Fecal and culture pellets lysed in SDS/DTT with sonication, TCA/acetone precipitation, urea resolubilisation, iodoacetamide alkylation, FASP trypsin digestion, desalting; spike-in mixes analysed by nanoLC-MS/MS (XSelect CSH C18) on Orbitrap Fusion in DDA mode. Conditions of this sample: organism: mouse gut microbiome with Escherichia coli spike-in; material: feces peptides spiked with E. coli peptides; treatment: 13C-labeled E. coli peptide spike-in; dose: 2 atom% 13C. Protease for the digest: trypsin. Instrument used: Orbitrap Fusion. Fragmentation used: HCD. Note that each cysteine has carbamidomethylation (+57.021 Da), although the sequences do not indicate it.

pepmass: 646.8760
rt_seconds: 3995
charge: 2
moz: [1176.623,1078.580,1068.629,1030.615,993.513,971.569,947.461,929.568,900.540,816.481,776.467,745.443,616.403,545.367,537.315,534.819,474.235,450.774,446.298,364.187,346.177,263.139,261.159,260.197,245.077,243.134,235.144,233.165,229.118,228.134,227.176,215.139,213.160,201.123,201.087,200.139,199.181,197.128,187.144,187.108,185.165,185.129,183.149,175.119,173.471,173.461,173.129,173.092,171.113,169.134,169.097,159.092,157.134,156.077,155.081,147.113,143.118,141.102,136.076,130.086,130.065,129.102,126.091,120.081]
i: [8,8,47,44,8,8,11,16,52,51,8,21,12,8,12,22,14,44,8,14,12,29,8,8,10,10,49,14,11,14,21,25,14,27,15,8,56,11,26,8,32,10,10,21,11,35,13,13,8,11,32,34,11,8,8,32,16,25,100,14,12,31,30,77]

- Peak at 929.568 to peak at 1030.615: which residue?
  The residue matching the gap of 101.047 is threonine (T), residue mass 101.048.

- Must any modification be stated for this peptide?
  No, nothing to report.

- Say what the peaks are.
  {"129.102": "y1-18", "130.086": "y1-17", "136.076": "imm Y", "147.113": "y1", "235.144": "a2", "263.139": "b2", "346.177": "b3-18", "364.187": "b3", "446.298": "y4", "545.367": "y5", "616.403": "y6", "745.443": "y7", "816.481": "y8", "929.568": "y9", "1030.615": "y10"}

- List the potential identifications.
  1. VYTLAEAVSLVK 0.99

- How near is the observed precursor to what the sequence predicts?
  Theoretical m/z 646.8767; mass error -1.0 ppm.